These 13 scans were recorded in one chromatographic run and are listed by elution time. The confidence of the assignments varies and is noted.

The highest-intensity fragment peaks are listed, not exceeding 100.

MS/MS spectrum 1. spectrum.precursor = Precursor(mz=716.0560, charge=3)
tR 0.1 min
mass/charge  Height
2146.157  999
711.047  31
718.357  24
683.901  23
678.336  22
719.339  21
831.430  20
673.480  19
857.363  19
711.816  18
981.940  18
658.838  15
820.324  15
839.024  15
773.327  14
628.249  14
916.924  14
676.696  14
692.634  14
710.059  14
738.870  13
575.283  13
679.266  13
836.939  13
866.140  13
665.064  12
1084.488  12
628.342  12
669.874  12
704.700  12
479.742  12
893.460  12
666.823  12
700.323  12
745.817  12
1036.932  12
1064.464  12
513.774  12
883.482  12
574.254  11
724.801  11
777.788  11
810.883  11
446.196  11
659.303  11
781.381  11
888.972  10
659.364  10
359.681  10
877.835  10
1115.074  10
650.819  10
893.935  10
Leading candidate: VRDFAEIKGNGEIEINITK (60%)
Observed mass: 2145.146 Da
Fragment ions: 718.36 is b6; 359.68 is b6²⁺; 831.43 is b7; 658.84 is b12²⁺; 893.46 is b16²⁺; 710.06 is p-H2O³⁺; 2146.16 is p

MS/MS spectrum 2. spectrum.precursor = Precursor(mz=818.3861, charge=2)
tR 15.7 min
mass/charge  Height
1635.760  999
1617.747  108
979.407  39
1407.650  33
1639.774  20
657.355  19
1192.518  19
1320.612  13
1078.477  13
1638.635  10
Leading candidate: EVSKNVGSSSNNEER (90%)
Precursor mass error: +4.9 ppm; Bonds covered: 5 of 14; Observed mass: 1634.758 Da
Fragment ions: 979.41 is y9; 1078.48 is y10; 1192.52 is y11; 1320.61 is y12; 1407.65 is y13; 657.36 is b6; 1635.76 is p

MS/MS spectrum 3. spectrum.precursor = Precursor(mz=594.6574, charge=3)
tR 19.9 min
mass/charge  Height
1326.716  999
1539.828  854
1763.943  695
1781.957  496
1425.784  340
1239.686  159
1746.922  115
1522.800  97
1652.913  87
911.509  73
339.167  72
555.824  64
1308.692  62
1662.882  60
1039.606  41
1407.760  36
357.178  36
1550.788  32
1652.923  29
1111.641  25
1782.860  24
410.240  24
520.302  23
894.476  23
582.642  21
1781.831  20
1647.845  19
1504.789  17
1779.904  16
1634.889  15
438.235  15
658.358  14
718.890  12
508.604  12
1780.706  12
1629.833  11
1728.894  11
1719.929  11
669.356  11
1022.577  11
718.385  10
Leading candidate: ELNVSEAKPREEKPR (99%)
Precursor mass error: +4.0 ppm; Bonds covered: 9 of 14; Observed mass: 1780.950 Da
Fragment ions: 658.36 is y5; 911.51 is y7; 1039.61 is y8; 520.30 is y8²⁺; 555.82 is y9²⁺; 1239.69 is y10; 1326.72 is y11; 1425.78 is y12; 1539.83 is y13; 1652.91 is y14; 357.18 is b3; 894.48 is y7-NH3; 1022.58 is y8-NH3; 1522.80 is y13-NH3; 1634.89 is y14-H2O; 339.17 is b3-H2O; 438.24 is b4-H2O; 1781.96 is p

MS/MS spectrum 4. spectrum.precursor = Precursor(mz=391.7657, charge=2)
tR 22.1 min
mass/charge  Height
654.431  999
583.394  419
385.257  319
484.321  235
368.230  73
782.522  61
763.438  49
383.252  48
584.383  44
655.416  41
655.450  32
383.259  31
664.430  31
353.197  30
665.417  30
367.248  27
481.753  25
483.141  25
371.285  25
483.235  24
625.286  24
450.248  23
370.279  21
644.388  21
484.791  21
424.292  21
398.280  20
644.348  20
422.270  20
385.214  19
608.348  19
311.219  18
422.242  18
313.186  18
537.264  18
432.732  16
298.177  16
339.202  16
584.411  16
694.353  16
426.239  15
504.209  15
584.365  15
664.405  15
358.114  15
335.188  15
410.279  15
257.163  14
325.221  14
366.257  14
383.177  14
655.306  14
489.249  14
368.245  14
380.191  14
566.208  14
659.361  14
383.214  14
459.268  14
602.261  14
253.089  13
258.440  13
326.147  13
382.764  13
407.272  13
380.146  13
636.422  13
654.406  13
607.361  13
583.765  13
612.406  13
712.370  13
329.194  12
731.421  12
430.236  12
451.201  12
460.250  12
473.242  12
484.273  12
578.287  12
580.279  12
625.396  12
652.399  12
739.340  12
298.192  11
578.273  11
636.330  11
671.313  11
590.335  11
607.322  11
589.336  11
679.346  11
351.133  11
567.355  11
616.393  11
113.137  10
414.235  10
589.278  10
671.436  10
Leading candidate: KAVVPLR (95%)
Precursor mass error: -0.7 ppm; Bonds covered: 4 of 6; Observed mass: 781.517 Da
Fragment ions: 385.26 is y3; 484.32 is y4; 583.39 is y5; 654.43 is y6; 398.28 is b4; 367.25 is y3-H2O; 368.23 is y3-NH3; 370.28 is a4; 382.76 is p-H2O²⁺; 383.25 is p-NH3²⁺; 782.52 is p

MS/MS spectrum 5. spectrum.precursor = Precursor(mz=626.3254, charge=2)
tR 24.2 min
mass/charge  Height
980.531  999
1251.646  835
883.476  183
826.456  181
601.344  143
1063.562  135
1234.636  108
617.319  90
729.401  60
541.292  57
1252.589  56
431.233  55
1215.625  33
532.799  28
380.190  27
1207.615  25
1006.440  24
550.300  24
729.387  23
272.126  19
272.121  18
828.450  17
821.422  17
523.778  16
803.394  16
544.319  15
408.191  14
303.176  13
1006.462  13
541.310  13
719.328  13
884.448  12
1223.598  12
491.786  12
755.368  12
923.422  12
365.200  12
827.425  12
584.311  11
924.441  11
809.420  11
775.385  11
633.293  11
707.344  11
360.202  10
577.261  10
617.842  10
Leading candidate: AEAITM[Oxidation]LDMLK (35%)
Observed mass: 1250.636 Da
Fragment ions: 980.53 is y8; 272.13 is b3; 633.29 is b6; 601.34 is y5-H2O; 617.32 is p-H2O²⁺

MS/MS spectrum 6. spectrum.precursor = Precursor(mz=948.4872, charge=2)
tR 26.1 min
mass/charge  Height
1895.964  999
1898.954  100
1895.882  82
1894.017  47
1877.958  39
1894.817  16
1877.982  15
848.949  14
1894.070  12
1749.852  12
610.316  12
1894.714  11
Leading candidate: AEVNTITYDKDKIEEK (60%)
Observed mass: 1894.960 Da
Fragment ions: 1749.85 is b15; 610.32 is b6-H2O; 1895.96 is p

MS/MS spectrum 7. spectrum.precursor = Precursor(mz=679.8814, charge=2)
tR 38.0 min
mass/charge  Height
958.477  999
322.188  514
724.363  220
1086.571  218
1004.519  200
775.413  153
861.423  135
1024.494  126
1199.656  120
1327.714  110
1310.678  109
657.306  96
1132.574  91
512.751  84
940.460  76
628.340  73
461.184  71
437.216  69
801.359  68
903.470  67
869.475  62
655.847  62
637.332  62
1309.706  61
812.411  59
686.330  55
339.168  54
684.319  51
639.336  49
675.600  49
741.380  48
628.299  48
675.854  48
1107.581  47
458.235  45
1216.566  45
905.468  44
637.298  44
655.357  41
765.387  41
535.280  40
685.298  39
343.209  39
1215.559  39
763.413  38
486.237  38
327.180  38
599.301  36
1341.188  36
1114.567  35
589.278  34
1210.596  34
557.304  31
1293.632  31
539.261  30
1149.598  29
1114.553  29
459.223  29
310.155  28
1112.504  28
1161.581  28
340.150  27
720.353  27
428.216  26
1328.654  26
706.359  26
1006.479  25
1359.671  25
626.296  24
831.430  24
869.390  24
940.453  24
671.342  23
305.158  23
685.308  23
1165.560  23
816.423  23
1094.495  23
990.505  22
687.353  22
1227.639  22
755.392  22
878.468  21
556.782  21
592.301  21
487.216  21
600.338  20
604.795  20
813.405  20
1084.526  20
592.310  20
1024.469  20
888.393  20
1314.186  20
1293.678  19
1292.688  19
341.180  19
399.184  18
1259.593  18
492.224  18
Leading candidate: ILQTQFAVDPAR (90%)
Precursor mass error: +9.4 ppm; Bonds covered: 8 of 11; Observed mass: 1357.748 Da
Fragment ions: 343.21 is y3; 458.24 is y4; 557.30 is y5; 628.34 is y6; 775.41 is y7; 903.47 is y8; 1004.52 is y9; 1132.57 is y10; 1114.57 is y10-H2O; 1227.64 is y11-H2O

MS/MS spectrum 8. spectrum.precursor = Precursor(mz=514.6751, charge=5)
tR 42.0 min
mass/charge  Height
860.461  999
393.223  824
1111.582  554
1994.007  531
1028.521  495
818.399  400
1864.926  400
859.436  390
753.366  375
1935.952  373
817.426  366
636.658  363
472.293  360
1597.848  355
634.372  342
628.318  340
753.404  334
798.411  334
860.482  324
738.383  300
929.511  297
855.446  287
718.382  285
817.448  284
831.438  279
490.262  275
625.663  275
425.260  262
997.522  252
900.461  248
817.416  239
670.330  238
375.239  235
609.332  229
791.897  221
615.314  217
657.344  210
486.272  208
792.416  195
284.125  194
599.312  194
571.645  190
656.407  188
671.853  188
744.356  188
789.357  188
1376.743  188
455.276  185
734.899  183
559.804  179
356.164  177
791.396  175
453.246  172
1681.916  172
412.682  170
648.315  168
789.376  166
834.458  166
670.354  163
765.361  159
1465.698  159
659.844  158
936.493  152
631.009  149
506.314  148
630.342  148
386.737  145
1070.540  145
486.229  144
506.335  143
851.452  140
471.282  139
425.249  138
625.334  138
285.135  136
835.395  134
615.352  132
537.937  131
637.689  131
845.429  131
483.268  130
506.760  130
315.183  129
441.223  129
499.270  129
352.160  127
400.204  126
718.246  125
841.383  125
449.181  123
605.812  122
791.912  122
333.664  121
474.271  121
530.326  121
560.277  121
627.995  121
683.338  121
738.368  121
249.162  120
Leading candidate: KPPFEPYIEKTELHPEGAIFAR (90%)
Precursor mass error: +0.6 ppm; Bonds covered: 10 of 21; Observed mass: 2568.339 Da
Fragment ions: 393.22 is y3; 506.31 is y4; 634.37 is y6; 860.46 is y8; 997.52 is y9; 499.27 is y9²⁺; 734.90 is y13²⁺; 490.26 is y13³⁺; 1597.85 is y14; 625.33 is y16³⁺; 599.31 is b5; 859.44 is b7; 855.45 is b14²⁺; 1935.95 is b16; 453.25 is b4-NH3; 657.34 is b11-NH3²⁺; 831.44 is a7; 284.13 is internal PEG; 615.31 is internal PEGAIF; 625.66 is y16³⁺ 13C

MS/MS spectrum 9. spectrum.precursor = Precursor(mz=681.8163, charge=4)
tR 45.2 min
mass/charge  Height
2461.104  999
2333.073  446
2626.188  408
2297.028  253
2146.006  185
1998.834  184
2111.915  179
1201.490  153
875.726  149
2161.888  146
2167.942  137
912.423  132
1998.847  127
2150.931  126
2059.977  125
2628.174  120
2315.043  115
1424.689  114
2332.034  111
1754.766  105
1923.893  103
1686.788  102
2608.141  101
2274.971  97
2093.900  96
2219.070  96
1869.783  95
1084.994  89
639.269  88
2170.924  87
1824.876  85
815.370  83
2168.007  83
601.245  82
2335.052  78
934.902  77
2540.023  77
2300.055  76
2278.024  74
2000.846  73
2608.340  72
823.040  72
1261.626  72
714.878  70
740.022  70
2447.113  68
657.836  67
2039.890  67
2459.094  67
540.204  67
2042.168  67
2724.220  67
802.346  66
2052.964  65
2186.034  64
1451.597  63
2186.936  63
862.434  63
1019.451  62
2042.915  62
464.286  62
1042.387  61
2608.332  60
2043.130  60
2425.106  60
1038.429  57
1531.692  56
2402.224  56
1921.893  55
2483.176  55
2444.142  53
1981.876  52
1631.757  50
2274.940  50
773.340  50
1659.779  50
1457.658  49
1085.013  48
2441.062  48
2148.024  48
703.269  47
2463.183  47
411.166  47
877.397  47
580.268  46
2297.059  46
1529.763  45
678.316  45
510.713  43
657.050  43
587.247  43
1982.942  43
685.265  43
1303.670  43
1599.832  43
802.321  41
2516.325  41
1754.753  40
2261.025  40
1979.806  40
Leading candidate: VYEDASHVHFDYSFYREDIGKF (90%)
Precursor mass error: +2.5 ppm; Bonds covered: 10 of 21; Observed mass: 2723.236 Da
Fragment ions: 464.29 is y4; 1261.63 is y10; 1424.69 is y11; 1686.79 is y13; 912.42 is y14²⁺; 2059.98 is y16; 740.02 is y18³⁺; 2333.07 is y19; 875.73 is y21³⁺; 657.05 is y21⁴⁺; 802.35 is b7; 2315.04 is y19-H2O; 2608.14 is y21-NH3

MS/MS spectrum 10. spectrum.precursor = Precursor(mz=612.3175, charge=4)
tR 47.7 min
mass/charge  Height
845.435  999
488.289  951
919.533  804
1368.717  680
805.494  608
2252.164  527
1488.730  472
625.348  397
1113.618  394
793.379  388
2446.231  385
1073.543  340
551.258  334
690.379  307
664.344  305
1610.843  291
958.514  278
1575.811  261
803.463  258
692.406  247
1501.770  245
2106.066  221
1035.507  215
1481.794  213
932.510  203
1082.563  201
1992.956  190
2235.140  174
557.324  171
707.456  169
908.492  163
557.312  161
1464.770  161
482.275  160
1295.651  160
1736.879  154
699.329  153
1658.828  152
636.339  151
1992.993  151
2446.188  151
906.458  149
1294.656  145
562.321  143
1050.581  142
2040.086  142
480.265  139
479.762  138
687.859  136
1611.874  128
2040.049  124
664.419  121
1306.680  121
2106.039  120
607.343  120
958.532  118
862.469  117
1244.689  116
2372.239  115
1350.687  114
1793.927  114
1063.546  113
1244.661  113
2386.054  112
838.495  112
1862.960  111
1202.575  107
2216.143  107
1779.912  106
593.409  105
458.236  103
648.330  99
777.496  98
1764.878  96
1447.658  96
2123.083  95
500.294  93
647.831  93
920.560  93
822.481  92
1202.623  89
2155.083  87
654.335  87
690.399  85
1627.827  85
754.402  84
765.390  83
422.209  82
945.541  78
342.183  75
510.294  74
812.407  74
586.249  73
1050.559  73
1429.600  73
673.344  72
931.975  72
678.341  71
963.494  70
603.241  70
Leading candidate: GHPDLRPILNMEDLGYHPMLK (99%)
Precursor mass error: +4.6 ppm; Bonds covered: 12 of 20; Observed mass: 2445.241 Da
Fragment ions: 488.29 is y4; 625.35 is y5; 845.44 is y7; 958.51 is y8; 479.76 is y8²⁺; 1073.54 is y9; 1202.58 is y10; 1447.66 is y12; 2040.09 is y17; 2155.08 is y18; 2252.16 is y19; 500.29 is b9²⁺; 1113.62 is b10; 557.31 is b10²⁺; 1244.66 is b11; 1488.73 is b13; 1658.83 is b15; 2235.14 is y19-NH3; 678.34 is b12-H2O²⁺; 2446.23 is p; 342.18 is internal PML; 482.28 is internal PDLR; 692.41 is internal PDLRPI; 480.27 is y8²⁺ 13C

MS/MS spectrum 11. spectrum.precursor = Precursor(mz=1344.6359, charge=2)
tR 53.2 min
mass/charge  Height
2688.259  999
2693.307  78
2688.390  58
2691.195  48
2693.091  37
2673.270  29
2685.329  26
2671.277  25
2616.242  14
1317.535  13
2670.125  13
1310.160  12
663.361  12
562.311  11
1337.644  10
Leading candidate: IHWDSADAGNENWSSEILTLTNSK (60%)
Observed mass: 2687.257 Da
Fragment ions: 562.31 is y5; 663.36 is y6; 2688.26 is p

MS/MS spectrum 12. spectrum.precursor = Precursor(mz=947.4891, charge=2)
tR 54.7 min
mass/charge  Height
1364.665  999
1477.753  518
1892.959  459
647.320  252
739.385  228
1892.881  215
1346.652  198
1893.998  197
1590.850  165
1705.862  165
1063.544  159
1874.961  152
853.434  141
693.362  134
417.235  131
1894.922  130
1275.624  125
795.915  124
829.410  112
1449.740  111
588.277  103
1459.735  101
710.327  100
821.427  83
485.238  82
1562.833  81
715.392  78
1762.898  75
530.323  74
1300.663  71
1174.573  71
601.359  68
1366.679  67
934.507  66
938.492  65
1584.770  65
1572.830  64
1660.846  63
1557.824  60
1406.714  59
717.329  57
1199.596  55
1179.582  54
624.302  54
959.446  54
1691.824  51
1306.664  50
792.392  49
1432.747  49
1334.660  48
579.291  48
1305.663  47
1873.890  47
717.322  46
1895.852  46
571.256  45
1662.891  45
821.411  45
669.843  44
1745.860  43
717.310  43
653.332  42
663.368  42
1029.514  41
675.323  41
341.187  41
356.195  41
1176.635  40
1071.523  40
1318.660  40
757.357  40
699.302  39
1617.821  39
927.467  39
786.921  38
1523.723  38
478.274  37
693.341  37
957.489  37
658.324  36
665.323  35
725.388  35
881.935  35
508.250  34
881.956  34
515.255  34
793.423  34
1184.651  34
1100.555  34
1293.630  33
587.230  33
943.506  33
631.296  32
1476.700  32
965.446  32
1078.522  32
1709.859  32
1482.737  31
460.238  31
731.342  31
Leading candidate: TYAAM[Oxidation]RPSATLNAIIDGI (99%)
Precursor mass error: -1.6 ppm; Bonds covered: 9 of 17; Observed mass: 1892.964 Da
Fragment ions: 417.24 is y4; 530.32 is y5; 601.36 is y6; 715.39 is y7; 1184.65 is y12; 710.33 is b6; 965.45 is b9; 1179.58 is b11; 1293.63 is b12; 647.32 is b12²⁺; 1364.67 is b13; 1477.75 is b14; 739.39 is b14²⁺; 1590.85 is b15; 795.92 is b15²⁺; 1705.86 is b16; 853.43 is b16²⁺; 1762.90 is b17; 881.94 is b17²⁺; 1275.62 is b12-H2O; 1300.66 is b13-CH4SO; 1346.65 is b13-H2O; 1459.74 is b14-H2O; 1572.83 is b15-H2O; 786.92 is b15-H2O²⁺; 1745.86 is b17-NH3; 1562.83 is a15; 938.49 is p-H2O²⁺

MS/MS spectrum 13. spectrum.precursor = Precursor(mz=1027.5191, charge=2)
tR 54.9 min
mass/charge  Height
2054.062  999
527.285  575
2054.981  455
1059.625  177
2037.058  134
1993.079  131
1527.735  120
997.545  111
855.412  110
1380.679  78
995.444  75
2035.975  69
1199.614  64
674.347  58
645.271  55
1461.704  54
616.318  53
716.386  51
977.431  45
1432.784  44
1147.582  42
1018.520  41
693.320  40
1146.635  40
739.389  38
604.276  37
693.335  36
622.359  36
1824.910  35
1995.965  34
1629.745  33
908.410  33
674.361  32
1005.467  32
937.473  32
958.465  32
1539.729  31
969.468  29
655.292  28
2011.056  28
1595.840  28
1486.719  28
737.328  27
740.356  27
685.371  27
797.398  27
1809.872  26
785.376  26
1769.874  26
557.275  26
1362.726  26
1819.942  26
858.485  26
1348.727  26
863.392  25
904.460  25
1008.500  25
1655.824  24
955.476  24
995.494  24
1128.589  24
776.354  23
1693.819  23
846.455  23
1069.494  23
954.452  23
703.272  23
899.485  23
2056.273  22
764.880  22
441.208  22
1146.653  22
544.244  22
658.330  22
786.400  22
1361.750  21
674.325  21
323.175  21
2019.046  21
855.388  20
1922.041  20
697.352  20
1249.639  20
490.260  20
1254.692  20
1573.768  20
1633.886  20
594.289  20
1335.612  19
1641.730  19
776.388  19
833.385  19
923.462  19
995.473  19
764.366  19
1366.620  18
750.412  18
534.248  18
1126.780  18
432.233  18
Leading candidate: GGSGSIYATNSPGGLINFITK (90%)
Precursor mass error: -11.9 ppm; Bonds covered: 7 of 20; Observed mass: 2053.024 Da
Fragment ions: 622.36 is y5; 1059.63 is y10; 1146.65 is y11; 1361.75 is y13; 1432.78 is y14; 1595.84 is y15; 693.32 is b8; 908.41 is b10; 995.44 is b11; 1693.82 is b18; 846.46 is y16-NH3²⁺; 441.21 is b6-H2O; 604.28 is b7-H2O; 776.35 is b9-H2O; 977.43 is b11-H2O; 1018.52 is p-H2O²⁺; 2054.06 is p

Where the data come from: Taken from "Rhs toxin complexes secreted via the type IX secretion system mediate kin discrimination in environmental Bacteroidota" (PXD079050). The sample was obtained from Chryseobacterium nematophagum. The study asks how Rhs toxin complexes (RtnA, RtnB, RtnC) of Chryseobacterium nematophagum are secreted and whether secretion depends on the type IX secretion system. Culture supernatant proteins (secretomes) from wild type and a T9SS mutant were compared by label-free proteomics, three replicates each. The sample: material: culture supernatant (secreted proteins); time: overnight culture; extract: TCA precipitation. Protein cleavage by trypsin. Spectra were acquired on timsTOF HT.